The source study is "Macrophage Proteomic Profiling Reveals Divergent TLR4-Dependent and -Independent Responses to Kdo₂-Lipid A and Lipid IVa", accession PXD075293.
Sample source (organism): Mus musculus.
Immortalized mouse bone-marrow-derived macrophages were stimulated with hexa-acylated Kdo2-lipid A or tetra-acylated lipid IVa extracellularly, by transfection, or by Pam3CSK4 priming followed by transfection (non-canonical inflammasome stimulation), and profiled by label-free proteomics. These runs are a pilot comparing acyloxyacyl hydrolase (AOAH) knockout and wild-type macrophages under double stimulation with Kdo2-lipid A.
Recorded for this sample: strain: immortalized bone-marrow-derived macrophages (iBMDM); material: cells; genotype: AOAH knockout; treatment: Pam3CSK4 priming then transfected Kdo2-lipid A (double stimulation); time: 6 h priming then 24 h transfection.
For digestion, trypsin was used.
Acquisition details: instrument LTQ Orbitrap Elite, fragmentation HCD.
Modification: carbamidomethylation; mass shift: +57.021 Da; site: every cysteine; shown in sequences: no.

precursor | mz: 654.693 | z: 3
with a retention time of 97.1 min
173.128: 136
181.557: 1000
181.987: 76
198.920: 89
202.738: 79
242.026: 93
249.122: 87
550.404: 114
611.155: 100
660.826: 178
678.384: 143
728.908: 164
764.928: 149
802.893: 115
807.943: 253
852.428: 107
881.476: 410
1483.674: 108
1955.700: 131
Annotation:
678.384 y12²⁺
728.908 y13²⁺ +T
807.943 y15²⁺ +SA
881.476 y16²⁺ +F
173.128 a2
Best match: SLFSATPLTTDDGVLLRR, probability 60%
Neutral mass: 1961.057 Da